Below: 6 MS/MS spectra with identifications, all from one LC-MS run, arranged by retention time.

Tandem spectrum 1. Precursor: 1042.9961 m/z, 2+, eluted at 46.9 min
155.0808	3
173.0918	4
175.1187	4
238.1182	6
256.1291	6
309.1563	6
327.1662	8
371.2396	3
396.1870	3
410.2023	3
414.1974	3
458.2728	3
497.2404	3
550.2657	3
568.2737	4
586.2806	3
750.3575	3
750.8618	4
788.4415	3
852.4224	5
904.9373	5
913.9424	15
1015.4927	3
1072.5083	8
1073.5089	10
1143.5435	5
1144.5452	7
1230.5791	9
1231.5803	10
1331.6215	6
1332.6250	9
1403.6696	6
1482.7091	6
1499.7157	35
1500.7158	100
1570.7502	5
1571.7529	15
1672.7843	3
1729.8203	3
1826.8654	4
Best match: TASPGTAPATSAGYSSGYSPVR (confidence 99%)
What each peak is:
| m/z | ion |
|---|---|
| 175.1187 | y1 |
| 371.2396 | y3 |
| 458.2728 | y4 |
| 852.4224 | y8 |
| 1015.4927 | y9 |
| 1072.5083 | y10 |
| 1143.5435 | y11 |
| 1230.5791 | y12 |
| 1331.6215 | y13 |
| 1499.7157 | y15 |
| 750.3575 | y15++ |
| 1570.7502 | y16 |
| 173.0918 | b2 |
| 414.1974 | b5 |
| 586.2806 | b7 |
| 904.9373 | y19-NH3++ |
| 155.0808 | b2-H2O |
| 396.1870 | b5-H2O |
| 497.2404 | b6-H2O |
| 568.2737 | b7-H2O |
| 238.1182 | int ASP-H2O |
| 256.1291 | int ASP |
| 327.1662 | int PGTA |
| 750.8618 | y15++ isotope |
| 1073.5089 | y10 isotope |
| 1144.5452 | y11 isotope |
| 1231.5803 | y12 isotope |
| 1332.6250 | y13 isotope |

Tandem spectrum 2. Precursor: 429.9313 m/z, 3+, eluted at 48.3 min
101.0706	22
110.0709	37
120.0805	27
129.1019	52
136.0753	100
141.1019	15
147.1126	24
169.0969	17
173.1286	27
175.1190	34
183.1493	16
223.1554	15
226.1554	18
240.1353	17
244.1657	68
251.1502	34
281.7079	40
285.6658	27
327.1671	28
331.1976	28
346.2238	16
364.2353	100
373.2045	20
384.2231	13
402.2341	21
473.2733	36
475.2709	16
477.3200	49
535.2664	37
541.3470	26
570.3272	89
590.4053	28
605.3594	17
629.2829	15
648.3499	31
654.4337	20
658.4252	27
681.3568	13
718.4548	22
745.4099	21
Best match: LLHLLQPAASPK (confidence 99%)
What each peak is:
| m/z | ion |
|---|---|
| 147.1126 | y1 |
| 244.1657 | y2 |
| 331.1976 | y3 |
| 402.2341 | y4 |
| 473.2733 | y5 |
| 570.3272 | y6 |
| 285.6658 | y6++ |
| 364.2353 | b3 |
| 477.3200 | b4 |
| 590.4053 | b5 |
| 718.4548 | b6 |
| 129.1019 | y1-H2O |
| 226.1554 | y2-H2O |
| 384.2231 | y4-H2O |
| 681.3568 | y7-NH3 |
| 346.2238 | b3-H2O |
| 141.1019 | int PA-CO |
| 169.0969 | int PA |
| 223.1554 | int LH-CO |
| 240.1353 | int PAA |
| 251.1502 | int LH |
| 327.1671 | int PAAS |
| 101.0706 | Imm-Q |
| 110.0709 | Imm-H |

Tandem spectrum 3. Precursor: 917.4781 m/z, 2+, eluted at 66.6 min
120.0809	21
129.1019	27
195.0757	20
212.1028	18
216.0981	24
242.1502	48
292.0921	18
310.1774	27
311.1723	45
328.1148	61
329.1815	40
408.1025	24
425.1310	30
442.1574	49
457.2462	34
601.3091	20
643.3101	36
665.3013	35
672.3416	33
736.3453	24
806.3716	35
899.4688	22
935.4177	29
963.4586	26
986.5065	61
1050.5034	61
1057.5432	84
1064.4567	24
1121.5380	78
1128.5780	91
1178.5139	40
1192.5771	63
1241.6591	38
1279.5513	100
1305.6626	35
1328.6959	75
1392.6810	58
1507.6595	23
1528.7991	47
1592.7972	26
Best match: IQSLSLAASNLAGGTM[Oxidation]QR (confidence 99%)
What each peak is:
| m/z | ion |
|---|---|
| 665.3013 | y6 |
| 736.3453 | y7 |
| 963.4586 | y9 |
| 1050.5034 | y10 |
| 1121.5380 | y11 |
| 1192.5771 | y12 |
| 1305.6626 | y13 |
| 1392.6810 | y14 |
| 1592.7972 | y16 |
| 242.1502 | b2 |
| 329.1815 | b3 |
| 601.3091 | y6-CH4SO |
| 672.3416 | y7-CH4SO |
| 899.4688 | y9-CH4SO |
| 986.5065 | y10-CH4SO |
| 1057.5432 | y11-CH4SO |
| 1128.5780 | y12-CH4SO |
| 1241.6591 | y13-CH4SO |
| 1328.6959 | y14-CH4SO |
| 311.1723 | b3-H2O |
| 216.0981 | int GGT |

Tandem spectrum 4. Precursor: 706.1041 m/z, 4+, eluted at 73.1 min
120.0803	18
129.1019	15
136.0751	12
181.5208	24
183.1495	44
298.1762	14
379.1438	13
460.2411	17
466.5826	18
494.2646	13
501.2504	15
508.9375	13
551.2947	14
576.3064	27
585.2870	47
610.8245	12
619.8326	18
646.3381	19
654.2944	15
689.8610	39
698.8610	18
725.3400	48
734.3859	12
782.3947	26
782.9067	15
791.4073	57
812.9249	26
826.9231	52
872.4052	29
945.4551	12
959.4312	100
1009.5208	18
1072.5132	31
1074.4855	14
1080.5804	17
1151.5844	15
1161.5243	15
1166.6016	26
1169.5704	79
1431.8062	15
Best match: DKRPLPSTGAGASASAGGAPLSFAC[Carbamidomethyl]FAEK (confidence 99%)
What each peak is:
| m/z | ion |
|---|---|
| 494.2646 | y4 |
| 654.2944 | y5 |
| 725.3400 | y6 |
| 872.4052 | y7 |
| 959.4312 | y8 |
| 1072.5132 | y9 |
| 1169.5704 | y10 |
| 585.2870 | y10++ |
| 1080.5804 | b11 |
| 576.3064 | b12++ |
| 619.8326 | b13++ |
| 698.8610 | b15++ |
| 734.3859 | b16++ |
| 508.9375 | b17+++ |
| 791.4073 | b18++ |
| 826.9231 | b19++ |
| 129.1019 | y1-H2O |
| 610.8245 | b13-H2O++ |
| 646.3381 | b14-H2O++ |
| 689.8610 | b15-H2O++ |
| 782.3947 | b18-H2O++ |
| 298.1762 | int LPS |
| 379.1438 | int FAC[Carbamidomethyl] |
| 120.0803 | Imm-F |

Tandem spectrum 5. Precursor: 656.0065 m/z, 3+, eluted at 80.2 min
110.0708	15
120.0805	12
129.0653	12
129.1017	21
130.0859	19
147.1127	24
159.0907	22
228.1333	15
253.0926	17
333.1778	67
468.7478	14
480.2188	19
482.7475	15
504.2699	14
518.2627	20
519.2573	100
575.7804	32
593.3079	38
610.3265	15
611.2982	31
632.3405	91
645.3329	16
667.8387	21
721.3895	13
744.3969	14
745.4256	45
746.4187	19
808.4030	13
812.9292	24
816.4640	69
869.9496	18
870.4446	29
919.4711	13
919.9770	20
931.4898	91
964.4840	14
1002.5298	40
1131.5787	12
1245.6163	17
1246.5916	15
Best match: GAVDHLKNEADALLWGEK (confidence 99%)
What each peak is:
| m/z | ion |
|---|---|
| 147.1127 | y1 |
| 333.1778 | y3 |
| 519.2573 | y4 |
| 632.3405 | y5 |
| 745.4256 | y6 |
| 816.4640 | y7 |
| 931.4898 | y8 |
| 1002.5298 | y9 |
| 1131.5787 | y10 |
| 1245.6163 | y11 |
| 869.9496 | y15++ |
| 919.4711 | y16++ |
| 129.0653 | b2 |
| 228.1333 | b3 |
| 480.2188 | b5 |
| 593.3079 | b6 |
| 721.3895 | b7 |
| 964.4840 | b9 |
| 482.7475 | b9++ |
| 518.2627 | b10++ |
| 575.7804 | b11++ |
| 611.2982 | b12++ |
| 667.8387 | b13++ |
| 129.1017 | y1-H2O |
| 130.0859 | y1-NH3 |
| 808.4030 | b15-H2O++ |
| 253.0926 | int DH |
| 110.0708 | Imm-H |
| 159.0907 | Imm-W |
| 870.4446 | y15++ isotope |
| 919.9770 | y16++ isotope |

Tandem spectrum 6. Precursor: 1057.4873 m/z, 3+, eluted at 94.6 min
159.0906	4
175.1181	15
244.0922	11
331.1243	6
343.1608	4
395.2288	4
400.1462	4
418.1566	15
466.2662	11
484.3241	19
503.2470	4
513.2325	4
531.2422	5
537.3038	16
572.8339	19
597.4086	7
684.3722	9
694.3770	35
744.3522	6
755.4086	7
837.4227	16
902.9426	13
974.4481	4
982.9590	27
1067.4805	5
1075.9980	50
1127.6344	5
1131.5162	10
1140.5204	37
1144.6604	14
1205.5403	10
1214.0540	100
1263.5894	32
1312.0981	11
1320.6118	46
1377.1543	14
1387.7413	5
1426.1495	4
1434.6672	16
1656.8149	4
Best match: SSQDLNVFEWC[Carbamidomethyl]MGNDQDYNNRIPIVR (confidence 99%)
What each peak is:
| m/z | ion |
|---|---|
| 175.1181 | y1 |
| 484.3241 | y4 |
| 597.4086 | y5 |
| 1144.6604 | y9 |
| 572.8339 | y9++ |
| 1387.7413 | y11 |
| 694.3770 | y11++ |
| 837.4227 | y14++ |
| 902.9426 | y15++ |
| 982.9590 | y16++ |
| 1075.9980 | y17++ |
| 1140.5204 | y18++ |
| 1214.0540 | y19++ |
| 1263.5894 | y20++ |
| 1320.6118 | y21++ |
| 1377.1543 | y22++ |
| 1434.6672 | y23++ |
| 418.1566 | b4 |
| 531.2422 | b5 |
| 744.3522 | b7 |
| 1127.6344 | y9-NH3 |
| 1656.8149 | y14-NH3 |
| 974.4481 | y16-NH3++ |
| 1067.4805 | y17-NH3++ |
| 1131.5162 | y18-H2O++ |
| 1205.5403 | y19-NH3++ |
| 1312.0981 | y21-NH3++ |
| 1426.1495 | y23-NH3++ |
| 400.1462 | b4-H2O |
| 513.2325 | b5-H2O |
| 503.2470 | a5 |
| 244.0922 | int QD |
| 331.1243 | int SQD |
| 343.1608 | int DLN |
| 159.0906 | Imm-W |

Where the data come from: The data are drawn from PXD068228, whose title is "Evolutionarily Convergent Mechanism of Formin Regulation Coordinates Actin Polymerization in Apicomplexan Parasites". This sample is of Toxoplasma gondii ME49 origin. Bead-bound proteins boiled in reducing buffer, partly separated on 12% Bis-Tris gel, Coomassie-stained, excised, reduced, alkylated, trypsin-digested in gel; 2 h C18 nanoLC on Orbitrap Eclipse, data-dependent HCD MS2. Recorded for this sample: strain: ME49; extract: in-gel tryptic digest. Protein digestion was performed with trypsin. Instrument used: Orbitrap Eclipse.